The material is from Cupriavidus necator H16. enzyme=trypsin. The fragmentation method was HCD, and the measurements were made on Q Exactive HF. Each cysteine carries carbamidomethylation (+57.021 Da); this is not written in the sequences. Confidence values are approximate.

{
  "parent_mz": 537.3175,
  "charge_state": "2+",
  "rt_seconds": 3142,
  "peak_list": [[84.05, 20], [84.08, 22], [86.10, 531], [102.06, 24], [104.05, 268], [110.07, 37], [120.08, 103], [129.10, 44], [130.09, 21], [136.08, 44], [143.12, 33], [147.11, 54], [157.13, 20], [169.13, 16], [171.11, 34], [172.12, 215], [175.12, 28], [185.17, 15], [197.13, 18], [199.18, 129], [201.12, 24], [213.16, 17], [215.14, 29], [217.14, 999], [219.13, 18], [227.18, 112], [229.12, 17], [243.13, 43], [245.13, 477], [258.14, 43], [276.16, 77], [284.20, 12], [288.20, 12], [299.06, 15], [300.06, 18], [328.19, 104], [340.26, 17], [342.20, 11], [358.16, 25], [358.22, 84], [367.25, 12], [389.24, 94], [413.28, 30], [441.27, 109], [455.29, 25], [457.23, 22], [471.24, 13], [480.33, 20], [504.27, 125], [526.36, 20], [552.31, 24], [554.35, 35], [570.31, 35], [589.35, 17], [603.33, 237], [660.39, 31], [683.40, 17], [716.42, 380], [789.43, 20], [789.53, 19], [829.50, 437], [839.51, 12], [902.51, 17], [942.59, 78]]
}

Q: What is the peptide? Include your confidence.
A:
1. MLILVDIEK: 0.99

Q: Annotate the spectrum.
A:
y1 +K: 147.11
y2 +E: 276.16
y3 +I: 389.24
y4 +D: 504.27
y5 +V: 603.33
y6 +L: 716.42
y7 +I: 829.50
y8 +L: 942.59
b2 +ML: 245.13
b3 +I: 358.22
y1-H2O: 129.10
y1-NH3: 130.09
y2-H2O: 258.14
a2: 217.14
int(LV-CO): 185.17
int(LI-CO): 199.18
int(DI-CO): 201.12
int(LV): 213.16
int(IE-CO): 215.14
int(LI): 227.18
int(DI): 229.12
int(IE): 243.13
int(LVD): 328.19
int(LIL): 340.26
int(DIE): 358.16
int(ILVD): 441.27
int(VDIE): 457.23
Imm-E-H2O: 84.05
Imm-K-NH3: 84.08
Imm-L/I: 86.10
Imm-E: 102.06
Imm-M: 104.05

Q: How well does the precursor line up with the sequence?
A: The expected m/z is 537.3174, making the error +0.2 ppm.